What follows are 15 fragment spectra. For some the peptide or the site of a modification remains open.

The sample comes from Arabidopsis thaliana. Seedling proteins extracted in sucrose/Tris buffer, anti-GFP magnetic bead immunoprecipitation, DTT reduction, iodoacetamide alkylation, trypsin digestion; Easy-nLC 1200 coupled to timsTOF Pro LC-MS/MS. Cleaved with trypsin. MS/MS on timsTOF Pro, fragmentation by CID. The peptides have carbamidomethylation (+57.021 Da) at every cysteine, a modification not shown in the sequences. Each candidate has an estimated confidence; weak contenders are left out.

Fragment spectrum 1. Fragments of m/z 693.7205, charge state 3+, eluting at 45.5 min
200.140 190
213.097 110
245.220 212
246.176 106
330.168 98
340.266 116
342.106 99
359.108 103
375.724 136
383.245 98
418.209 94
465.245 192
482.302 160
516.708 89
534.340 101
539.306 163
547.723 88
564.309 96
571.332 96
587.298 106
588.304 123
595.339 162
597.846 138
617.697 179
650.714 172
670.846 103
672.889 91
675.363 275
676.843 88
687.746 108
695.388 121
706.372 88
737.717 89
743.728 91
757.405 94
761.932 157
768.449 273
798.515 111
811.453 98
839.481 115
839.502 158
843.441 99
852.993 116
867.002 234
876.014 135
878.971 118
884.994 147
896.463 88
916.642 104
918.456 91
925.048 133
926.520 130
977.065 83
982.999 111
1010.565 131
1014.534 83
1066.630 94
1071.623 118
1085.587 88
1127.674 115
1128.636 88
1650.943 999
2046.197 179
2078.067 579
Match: ETVVGAAKEEIIANLEKHK [90%]
Peak identities:
* 1650.943 = y15
* 768.449 = y6
* 867.002 = y16-NH3 2+
* 650.714 = y18 3+
* 761.932 = y13 2+
* 597.846 = y10 2+
* 375.724 = y6-H2O 2+
* 925.048 = y17 2+
* 839.481 = y7
* 330.168 = b3
* 564.309 = b11 2+
* 1014.534 = b10

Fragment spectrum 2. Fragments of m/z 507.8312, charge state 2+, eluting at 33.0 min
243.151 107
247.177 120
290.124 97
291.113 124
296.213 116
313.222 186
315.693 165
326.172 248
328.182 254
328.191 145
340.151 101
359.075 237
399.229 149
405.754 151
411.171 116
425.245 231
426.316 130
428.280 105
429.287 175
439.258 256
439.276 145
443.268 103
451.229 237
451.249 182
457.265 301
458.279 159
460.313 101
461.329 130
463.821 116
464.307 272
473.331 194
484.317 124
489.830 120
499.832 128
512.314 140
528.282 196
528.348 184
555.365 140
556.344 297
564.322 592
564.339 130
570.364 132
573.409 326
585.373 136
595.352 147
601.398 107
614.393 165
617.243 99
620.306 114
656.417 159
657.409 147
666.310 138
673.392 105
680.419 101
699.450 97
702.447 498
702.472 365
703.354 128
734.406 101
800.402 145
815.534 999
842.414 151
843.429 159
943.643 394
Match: AKIEITLVK [85%]
Peak identities:
* 815.534 = y7
* 702.447 = y6
* 425.245 = b4-NH3
* 313.222 = b3
* 460.313 = y4

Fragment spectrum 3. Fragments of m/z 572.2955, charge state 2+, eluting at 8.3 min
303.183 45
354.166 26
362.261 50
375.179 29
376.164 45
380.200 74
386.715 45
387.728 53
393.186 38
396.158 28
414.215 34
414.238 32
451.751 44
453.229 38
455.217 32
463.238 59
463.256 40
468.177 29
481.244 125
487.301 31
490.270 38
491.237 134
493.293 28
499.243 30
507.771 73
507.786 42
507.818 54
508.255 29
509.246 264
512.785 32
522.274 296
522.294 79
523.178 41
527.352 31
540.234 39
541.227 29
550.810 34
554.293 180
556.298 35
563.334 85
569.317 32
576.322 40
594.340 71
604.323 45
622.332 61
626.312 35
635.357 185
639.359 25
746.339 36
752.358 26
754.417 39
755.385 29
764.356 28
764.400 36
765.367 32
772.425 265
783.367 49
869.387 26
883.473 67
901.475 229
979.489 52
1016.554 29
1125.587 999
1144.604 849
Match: ELEHICSKK [99%]
Peak identities:
* 522.274 = y4
* 772.425 = y6
* 509.246 = b4
* 901.475 = y7
* 635.357 = y5
* 491.237 = b4-H2O
* 481.244 = a4
* 507.771 = y8 2+
* 622.332 = b5
* 979.489 = b8-H2O
* 604.323 = b5-H2O
* 386.715 = y6 2+
* 754.417 = y6-H2O
* 499.243 = b8 2+
* 755.385 = y6-NH3
* 764.356 = b6-H2O
* 354.166 = b3-H2O
* 869.387 = b7

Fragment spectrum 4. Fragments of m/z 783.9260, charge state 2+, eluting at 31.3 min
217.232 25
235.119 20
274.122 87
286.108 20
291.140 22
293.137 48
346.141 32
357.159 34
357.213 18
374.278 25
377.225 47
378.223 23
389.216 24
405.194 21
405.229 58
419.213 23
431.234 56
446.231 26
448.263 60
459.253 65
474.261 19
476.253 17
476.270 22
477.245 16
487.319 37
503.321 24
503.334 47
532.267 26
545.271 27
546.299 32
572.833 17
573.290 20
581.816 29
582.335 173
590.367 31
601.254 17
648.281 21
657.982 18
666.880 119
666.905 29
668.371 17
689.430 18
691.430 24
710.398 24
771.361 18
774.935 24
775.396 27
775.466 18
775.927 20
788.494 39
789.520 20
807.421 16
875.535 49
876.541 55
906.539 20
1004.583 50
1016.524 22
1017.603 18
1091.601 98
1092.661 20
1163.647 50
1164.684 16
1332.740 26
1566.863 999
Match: FSGIASESVVSEKVK [99%]
Peak identities:
* 666.880 = y13 2+
* 1091.601 = y10
* 274.122 = b3-H2O
* 876.541 = y8 isotope
* 1004.583 = y9
* 875.535 = y8
* 788.494 = y7
* 546.299 = y10 2+
* 581.816 = y11 2+
* 545.271 = b6-H2O
* 775.396 = precursor-NH3 2+
* 1332.740 = y13
* 374.278 = y3
* 774.935 = precursor-H2O 2+
* 503.321 = y4
* 710.398 = y14 2+
* 357.213 = int EKV
* 689.430 = y6
* 476.253 = b5

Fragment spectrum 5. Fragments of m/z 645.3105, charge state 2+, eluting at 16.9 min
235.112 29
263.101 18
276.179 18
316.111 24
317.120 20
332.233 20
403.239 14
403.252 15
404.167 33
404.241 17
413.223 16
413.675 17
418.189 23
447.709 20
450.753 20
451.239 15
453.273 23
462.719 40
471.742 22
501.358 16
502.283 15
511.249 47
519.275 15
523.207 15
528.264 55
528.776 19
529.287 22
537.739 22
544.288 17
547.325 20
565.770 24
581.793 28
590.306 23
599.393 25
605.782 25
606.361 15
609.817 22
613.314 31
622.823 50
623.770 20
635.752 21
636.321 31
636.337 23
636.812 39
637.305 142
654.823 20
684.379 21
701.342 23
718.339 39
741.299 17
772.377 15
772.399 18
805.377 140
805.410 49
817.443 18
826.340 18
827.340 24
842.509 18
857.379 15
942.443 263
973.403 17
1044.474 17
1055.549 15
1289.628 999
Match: AYLHSEADVER [99%]
Peak identities:
* 1289.628 = precursor
* 942.443 = y8
* 805.377 = y7
* 528.264 = y9 2+
* 462.719 = y8-H2O 2+
* 636.812 = precursor-NH3 2+
* 718.339 = y6
* 636.321 = precursor-H2O 2+
* 235.112 = b2
* 701.342 = b6
* 772.377 = b7
* 403.239 = y3

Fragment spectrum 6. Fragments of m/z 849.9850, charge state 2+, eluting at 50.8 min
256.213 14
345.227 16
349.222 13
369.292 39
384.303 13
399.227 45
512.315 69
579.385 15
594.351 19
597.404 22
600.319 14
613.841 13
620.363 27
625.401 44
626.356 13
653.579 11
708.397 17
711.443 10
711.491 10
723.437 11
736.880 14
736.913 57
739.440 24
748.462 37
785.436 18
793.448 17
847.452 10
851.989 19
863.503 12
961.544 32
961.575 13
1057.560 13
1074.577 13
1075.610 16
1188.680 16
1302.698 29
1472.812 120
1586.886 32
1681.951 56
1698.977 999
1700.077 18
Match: IIGIDINPDKFQLGR [99%]
Peak identities:
* 1698.977 = precursor
* 1472.812 = y13
* 512.315 = b5
* 736.913 = y13 2+
* 399.227 = int IGID
* 625.401 = b6
* 748.462 = y6
* 1302.698 = y11
* 620.363 = y5
* 739.440 = b7
* 597.404 = a6
* 793.448 = y14 2+
* 708.397 = y12 2+
* 345.227 = y3
* 1057.560 = y9-NH3
* 1074.577 = y9
* 613.841 = b11 2+

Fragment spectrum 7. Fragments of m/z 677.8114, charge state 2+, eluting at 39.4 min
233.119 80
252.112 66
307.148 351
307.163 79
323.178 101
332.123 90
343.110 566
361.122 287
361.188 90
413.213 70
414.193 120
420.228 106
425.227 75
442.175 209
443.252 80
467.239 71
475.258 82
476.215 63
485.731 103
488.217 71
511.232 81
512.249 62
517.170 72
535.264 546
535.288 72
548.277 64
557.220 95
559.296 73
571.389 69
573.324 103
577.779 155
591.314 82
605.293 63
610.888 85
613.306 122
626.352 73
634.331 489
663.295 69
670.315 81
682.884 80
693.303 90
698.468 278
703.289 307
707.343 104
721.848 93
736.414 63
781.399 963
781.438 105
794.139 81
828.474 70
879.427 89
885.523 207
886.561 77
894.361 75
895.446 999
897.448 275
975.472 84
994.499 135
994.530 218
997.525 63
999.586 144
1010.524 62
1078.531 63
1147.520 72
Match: EACVNFVDLCK [99%]
Peak identities:
* 895.446 = y7
* 781.399 = y6
* 343.110 = b3-H2O
* 535.264 = y4
* 634.331 = y5
* 307.148 = y2
* 703.289 = b6-H2O
* 361.122 = b3
* 442.175 = b4-H2O
* 577.779 = y9 2+
* 420.228 = y3
* 361.188 = int VNF
* 475.258 = int FVDL

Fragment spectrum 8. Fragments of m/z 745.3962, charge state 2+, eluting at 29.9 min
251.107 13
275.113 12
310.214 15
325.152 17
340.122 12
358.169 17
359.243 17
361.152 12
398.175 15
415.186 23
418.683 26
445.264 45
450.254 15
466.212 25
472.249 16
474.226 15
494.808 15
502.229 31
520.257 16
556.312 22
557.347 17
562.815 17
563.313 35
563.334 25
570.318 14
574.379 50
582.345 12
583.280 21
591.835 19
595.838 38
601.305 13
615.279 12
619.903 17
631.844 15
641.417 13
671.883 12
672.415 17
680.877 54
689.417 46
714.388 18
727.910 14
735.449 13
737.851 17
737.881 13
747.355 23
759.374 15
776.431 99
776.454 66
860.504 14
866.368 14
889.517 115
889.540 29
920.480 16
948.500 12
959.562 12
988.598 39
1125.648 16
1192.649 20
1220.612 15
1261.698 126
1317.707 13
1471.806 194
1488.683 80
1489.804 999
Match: EVADSVLSDKSALR [99%]
Peak identities:
* 1489.804 = precursor
* 1261.698 = y12
* 889.517 = y8
* 776.431 = y7
* 680.877 = y13 2+
* 574.379 = y5
* 445.264 = y8 2+
* 988.598 = y9
* 415.186 = b4
* 583.280 = b6-H2O
* 359.243 = y3
* 557.347 = y5-NH3
* 671.883 = y13-H2O 2+

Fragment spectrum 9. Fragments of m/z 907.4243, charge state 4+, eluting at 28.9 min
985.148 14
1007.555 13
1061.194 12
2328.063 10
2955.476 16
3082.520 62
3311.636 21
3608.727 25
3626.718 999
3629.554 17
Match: SDDQVESYIKPSYGRSEEQEEGSYRKPSYGR [60%]
Peak identities:
* 985.148 = y25 3+
* 1061.194 = y27 3+
* 2328.063 = b20

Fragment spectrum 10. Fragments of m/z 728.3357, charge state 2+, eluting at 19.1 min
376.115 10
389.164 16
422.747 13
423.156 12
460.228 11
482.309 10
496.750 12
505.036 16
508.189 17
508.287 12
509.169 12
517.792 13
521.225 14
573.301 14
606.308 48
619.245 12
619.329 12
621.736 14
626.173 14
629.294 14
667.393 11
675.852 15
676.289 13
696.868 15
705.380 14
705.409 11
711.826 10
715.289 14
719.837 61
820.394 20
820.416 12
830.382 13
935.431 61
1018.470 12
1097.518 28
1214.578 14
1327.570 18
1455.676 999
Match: KDNYDDVTVCAR [90%]
Peak identities:
* 935.431 = y8
* 606.308 = y5
* 1327.570 = y11
* 389.164 = y3-NH3
* 705.380 = y6
* 619.245 = b5-NH3

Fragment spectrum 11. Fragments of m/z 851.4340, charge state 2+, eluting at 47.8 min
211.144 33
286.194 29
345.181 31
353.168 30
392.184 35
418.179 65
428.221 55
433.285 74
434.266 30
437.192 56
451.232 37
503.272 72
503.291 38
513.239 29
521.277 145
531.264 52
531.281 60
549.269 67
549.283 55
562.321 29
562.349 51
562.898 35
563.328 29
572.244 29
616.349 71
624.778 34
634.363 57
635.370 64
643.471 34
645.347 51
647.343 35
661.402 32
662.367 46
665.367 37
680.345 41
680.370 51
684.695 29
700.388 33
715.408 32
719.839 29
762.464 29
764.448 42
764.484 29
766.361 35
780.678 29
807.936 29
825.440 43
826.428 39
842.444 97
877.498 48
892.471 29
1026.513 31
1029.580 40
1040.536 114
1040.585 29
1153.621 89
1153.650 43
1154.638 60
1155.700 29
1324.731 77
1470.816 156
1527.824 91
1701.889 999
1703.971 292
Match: SSGFGLIYDTVESAKK [90%]
Peak identities:
* 1701.889 = precursor
* 1470.816 = y13
* 521.277 = a6
* 1040.536 = y9
* 842.444 = precursor-H2O 2+
* 1527.824 = y14
* 1153.621 = y10
* 433.285 = y4
* 549.269 = b6
* 418.179 = b5-H2O
* 531.264 = b6-H2O
* 662.367 = y12 2+
* 661.402 = y6
* 807.936 = y15 2+
* 562.321 = y5

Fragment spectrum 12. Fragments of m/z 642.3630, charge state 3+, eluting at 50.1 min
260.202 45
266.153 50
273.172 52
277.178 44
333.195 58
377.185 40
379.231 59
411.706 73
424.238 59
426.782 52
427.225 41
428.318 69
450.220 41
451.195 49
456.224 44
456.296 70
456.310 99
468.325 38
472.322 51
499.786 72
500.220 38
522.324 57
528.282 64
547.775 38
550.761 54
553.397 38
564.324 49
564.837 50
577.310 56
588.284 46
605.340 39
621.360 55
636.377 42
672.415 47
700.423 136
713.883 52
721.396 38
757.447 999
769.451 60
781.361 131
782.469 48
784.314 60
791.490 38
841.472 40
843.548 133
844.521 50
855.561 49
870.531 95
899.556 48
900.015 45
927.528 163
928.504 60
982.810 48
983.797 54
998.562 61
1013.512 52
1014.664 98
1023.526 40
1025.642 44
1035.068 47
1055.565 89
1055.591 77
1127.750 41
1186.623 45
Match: RVSIPFGIGAGTAFEFKK [90%]
Peak identities:
* 757.447 = b7
* 927.528 = b9
* 700.423 = b6
* 870.531 = b8
* 1055.565 = y10
* 1055.591 = b11
* 499.786 = b10 2+
* 456.296 = b4
* 528.282 = y10 2+
* 998.562 = b10
* 379.231 = b7 2+
* 899.556 = a9
* 277.178 = b5 2+
* 427.225 = y7-NH3 2+
* 377.185 = int GTAF
* 605.340 = b13-H2O 2+

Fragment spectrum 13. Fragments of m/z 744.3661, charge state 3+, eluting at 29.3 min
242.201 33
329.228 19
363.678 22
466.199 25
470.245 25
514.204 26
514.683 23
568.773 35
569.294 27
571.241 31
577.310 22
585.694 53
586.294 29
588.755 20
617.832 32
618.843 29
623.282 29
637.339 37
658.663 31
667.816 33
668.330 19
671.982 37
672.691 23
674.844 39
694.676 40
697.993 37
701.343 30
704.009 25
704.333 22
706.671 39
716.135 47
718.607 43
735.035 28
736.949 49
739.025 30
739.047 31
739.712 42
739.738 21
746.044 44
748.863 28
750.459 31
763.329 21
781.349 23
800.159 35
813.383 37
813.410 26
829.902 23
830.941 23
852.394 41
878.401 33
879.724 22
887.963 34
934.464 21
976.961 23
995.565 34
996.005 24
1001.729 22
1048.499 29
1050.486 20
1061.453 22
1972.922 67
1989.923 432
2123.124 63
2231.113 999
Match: LKSEDNPLSLHCEEKFER [60%]
Peak identities:
* 1989.923 = y16
* 706.671 = y17 3+
* 667.816 = y10 2+
* 878.401 = y14-H2O 2+
* 617.832 = b11 2+
* 829.902 = y13 2+
* 1050.486 = y17-H2O 2+

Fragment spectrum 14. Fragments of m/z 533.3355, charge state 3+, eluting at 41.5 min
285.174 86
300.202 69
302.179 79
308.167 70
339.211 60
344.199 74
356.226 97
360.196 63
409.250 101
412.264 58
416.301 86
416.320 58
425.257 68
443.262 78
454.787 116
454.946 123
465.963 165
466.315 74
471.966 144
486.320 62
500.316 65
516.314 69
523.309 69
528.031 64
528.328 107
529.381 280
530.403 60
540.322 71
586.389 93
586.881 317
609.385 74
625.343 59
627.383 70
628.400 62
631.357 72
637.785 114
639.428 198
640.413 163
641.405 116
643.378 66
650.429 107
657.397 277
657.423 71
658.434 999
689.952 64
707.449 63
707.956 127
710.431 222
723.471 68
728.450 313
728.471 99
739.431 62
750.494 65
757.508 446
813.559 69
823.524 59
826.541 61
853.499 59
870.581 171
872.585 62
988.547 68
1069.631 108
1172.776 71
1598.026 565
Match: AINKTVTIVELIKR [99%]
Peak identities:
* 658.434 = y5
* 757.508 = y6
* 728.450 = b7
* 529.381 = y4
* 710.431 = b7-H2O
* 870.581 = y7
* 640.413 = y5-H2O
* 471.966 = y12 3+
* 641.405 = y5-NH3
* 1069.631 = b10
* 528.328 = b5
* 650.429 = y11 2+
* 409.250 = b4-H2O
* 586.389 = y10 2+
* 416.301 = y3
* 443.262 = int NKTV
* 609.385 = b6-H2O
* 627.383 = b6
* 707.449 = y12 2+
* 486.320 = y8 2+
* 823.524 = b8-H2O
* 412.264 = b8-H2O 2+

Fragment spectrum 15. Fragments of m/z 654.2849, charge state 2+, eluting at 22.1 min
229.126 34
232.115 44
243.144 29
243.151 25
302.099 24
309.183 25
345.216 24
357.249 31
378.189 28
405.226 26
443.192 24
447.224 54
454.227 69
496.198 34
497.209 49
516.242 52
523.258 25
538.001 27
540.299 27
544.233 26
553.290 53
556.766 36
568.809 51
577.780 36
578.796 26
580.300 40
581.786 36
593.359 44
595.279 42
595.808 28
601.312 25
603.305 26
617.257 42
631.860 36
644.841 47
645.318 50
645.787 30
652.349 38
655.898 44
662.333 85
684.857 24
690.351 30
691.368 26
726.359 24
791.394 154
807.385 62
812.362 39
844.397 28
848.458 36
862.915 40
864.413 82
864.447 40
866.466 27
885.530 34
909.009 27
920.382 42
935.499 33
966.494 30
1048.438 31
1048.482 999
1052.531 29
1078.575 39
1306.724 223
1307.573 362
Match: CVPCTHVFCK [80%]
Peak identities:
* 1048.482 = y8
* 1307.573 = precursor
* 791.394 = y6
* 553.290 = y4
* 232.115 = a2
* 496.198 = int PCTH
* 645.787 = precursor-NH3 2+
* 690.351 = y5
* 544.233 = int HVFC